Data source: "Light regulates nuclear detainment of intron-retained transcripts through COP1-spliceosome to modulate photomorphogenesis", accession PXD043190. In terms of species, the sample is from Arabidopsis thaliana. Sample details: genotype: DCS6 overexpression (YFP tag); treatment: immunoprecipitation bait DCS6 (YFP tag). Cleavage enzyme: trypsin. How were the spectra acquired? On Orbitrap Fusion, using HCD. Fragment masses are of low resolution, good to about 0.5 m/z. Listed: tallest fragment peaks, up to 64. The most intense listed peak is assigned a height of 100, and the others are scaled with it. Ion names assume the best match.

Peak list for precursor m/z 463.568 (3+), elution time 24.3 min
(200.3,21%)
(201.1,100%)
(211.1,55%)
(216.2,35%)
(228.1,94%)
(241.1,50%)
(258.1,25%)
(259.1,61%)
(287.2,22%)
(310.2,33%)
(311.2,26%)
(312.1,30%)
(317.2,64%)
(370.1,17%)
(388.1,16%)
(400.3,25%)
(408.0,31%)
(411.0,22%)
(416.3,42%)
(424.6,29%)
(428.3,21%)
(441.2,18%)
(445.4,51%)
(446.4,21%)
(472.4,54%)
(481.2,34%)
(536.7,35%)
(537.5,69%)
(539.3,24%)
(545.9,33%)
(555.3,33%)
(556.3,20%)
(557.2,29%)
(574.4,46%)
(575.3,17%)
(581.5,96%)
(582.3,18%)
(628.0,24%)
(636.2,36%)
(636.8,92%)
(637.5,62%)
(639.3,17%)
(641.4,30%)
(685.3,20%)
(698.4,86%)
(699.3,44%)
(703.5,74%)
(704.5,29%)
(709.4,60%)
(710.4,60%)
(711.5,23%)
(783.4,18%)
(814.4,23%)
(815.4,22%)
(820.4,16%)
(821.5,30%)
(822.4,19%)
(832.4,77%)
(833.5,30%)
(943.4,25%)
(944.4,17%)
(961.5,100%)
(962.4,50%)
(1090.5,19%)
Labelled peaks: b2-NH3 at 211.1; b2 at 228.1; y3 at 317.2; y10³⁺ at 388.1; a4 at 400.3; b4 or y4-NH3 at 428.3; y4 at 445.4; y4 M+1 at 446.4; y8²⁺ at 481.2; b9²⁺ at 536.7; b5-H2O at 539.3; y9²⁺ at 545.9; b5 at 557.2; y5 at 574.4; y5 M+1 at 575.3; y10²⁺ at 581.5; y6 at 703.5; y6 M+1 at 704.5; y7-H2O at 814.4; y7 at 832.4; y7 M+1 at 833.5; y8 at 961.5; y8 M+1 at 962.4; y9 at 1090.5
Rank 1: VQAEEEEEKGLK
Certainty: 99%
Other possibilities: -
Modified residues: none; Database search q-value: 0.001; Precursor neutral mass: 1387.682 Da; Order not fixed by the main ion series: V1-Q2, G10-K12